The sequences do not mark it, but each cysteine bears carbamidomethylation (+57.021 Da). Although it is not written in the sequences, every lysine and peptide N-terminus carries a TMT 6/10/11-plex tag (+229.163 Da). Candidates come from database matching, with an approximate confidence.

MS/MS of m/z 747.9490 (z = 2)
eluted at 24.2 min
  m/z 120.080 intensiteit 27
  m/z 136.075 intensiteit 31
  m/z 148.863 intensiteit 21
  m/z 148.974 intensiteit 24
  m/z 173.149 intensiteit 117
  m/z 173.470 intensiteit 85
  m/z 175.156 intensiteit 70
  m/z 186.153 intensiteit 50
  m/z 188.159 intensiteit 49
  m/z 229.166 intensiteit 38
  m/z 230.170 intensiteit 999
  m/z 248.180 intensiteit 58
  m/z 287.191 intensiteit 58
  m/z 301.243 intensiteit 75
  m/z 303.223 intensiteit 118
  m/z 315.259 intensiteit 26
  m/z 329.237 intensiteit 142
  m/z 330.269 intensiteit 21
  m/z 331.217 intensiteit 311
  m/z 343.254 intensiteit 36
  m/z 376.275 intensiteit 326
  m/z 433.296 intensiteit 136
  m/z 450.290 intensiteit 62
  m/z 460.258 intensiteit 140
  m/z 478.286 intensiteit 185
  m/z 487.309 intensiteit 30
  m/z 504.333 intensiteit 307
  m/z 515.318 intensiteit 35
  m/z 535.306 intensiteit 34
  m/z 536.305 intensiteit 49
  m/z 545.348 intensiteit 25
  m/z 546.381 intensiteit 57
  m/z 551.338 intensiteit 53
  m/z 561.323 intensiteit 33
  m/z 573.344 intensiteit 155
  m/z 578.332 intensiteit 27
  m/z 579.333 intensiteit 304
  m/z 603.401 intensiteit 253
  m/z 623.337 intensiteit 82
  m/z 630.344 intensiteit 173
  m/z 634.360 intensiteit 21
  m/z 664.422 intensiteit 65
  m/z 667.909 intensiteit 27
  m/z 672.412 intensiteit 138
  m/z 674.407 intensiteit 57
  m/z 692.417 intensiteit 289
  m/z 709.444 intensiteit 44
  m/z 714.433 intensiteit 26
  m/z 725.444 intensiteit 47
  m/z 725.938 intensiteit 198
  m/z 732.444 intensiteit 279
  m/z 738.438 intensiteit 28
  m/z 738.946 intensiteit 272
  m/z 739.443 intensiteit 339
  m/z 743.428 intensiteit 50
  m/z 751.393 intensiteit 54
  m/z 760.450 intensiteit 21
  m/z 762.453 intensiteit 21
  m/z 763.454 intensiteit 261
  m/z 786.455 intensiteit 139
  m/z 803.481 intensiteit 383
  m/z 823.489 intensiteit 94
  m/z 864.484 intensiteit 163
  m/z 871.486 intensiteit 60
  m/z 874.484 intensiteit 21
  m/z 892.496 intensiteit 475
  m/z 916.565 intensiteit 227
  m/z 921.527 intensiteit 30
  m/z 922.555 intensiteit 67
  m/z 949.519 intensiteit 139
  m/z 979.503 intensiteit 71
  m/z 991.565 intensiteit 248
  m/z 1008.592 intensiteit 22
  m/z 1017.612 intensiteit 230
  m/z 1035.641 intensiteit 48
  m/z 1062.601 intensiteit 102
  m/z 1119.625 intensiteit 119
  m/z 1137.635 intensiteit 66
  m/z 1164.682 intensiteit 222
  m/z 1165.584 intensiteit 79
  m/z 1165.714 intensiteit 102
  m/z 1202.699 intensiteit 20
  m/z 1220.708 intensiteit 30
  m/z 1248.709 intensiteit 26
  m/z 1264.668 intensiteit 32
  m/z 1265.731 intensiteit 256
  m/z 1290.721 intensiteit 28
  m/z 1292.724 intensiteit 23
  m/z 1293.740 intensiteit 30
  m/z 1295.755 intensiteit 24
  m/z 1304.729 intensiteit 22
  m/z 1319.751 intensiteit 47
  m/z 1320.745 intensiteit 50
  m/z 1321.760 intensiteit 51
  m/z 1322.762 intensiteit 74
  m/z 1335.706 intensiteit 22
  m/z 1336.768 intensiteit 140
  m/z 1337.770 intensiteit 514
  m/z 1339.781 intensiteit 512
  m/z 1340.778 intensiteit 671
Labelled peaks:
- y1 +K, 376.275
- y2 +Q, 504.333
- y3 +V, 603.401
- y4 +E, 732.444
- y5 +A, 803.481
- y6 +L, 916.565
- y7 +T, 1017.612
- y8 +F, 1164.682
- b1 +T, 331.217
- b2 +F, 478.286
- b3 +T, 579.333
- b4 +L, 692.417
- b5 +A, 763.454
- b6 +E, 892.496
- b7 +V, 991.565
- b8 +Q, 1119.625
- y2-NH3, 487.309
- y4-H2O, 714.433
- y5-NH3, 786.455
- b3-H2O, 561.323
- b4-H2O, 674.407
- b6-H2O, 874.484
- a1, 303.223
- a2, 450.290
- a3, 551.338
- a4, 664.422
- precursor-H2O^2, 738.946
- precursor-NH3^2, 739.443
- F immonium, 120.080
- cleaved tag, 230.170
First choice: TFTLAEVQK (near certain, 99%)
Modified residues: only the fixed ones
Molecular formula: C63[13C]8H117N13[15N]2O19
Bonds covered: 8 of 8
Taxon: Chaetomium thermophilum
Observed mass: 1493.883 Da
Order taken from the database: none
Another precursor seems to contribute: VWDLQSCK (2+), giving b2 515.318, y2 536.305, y3 623.337, b3 630.344, b4 743.428, y4 751.393, y5 864.484, b5 871.486, y6 979.503, y7 1165.584

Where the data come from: The origin of the sample is Thermochaetoides thermophila. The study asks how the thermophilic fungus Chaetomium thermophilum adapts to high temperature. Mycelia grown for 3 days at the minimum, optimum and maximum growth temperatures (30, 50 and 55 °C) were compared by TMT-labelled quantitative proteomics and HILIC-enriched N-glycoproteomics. The sample: strain: CGMCC 3.17990; material: mycelium; medium: CCM medium; time: 3 days growth; temperature: 30, 50 and 55 °C mixed in one TMT set; fraction: 12. The digesting enzyme was trypsin. Instrument used: Q Exactive Plus. Fragmentation used: HCD.